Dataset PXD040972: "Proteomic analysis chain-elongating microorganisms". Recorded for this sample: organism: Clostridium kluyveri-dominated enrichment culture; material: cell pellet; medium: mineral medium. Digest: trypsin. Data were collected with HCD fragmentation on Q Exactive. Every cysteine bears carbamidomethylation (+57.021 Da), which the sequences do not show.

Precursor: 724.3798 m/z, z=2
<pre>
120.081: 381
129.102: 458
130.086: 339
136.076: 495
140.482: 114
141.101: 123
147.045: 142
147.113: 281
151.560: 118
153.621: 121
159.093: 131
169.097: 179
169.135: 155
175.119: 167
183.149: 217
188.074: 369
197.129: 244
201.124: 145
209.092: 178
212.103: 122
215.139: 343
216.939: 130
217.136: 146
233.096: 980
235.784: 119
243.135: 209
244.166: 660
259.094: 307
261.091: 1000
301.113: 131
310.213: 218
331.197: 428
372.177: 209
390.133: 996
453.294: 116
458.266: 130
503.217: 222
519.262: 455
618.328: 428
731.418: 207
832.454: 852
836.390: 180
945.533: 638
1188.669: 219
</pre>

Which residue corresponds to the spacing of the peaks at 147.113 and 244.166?
The gap comes to 97.053. The residue that fits is proline (P), residue mass 97.053.

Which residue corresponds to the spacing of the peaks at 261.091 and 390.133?
Between the peaks lies a gap of 129.042, matching glutamate (E), for which the residue mass is 129.043.

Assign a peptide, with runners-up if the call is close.
MEELLTLVGMSPK
Chance of being right: 0.99

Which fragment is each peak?
mz,ion
147.113,y1
244.166,y2
331.197,y3
519.262,y5
618.328,y6
731.418,y7
832.454,y8
945.533,y9
261.091,b2
390.133,b3
503.217,b4
129.102,y1-H2O
130.086,y1-NH3
233.096,a2
197.129,LT-H2O internal
215.139,LT internal
243.135,EL internal
259.094,EE internal
372.177,EEL internal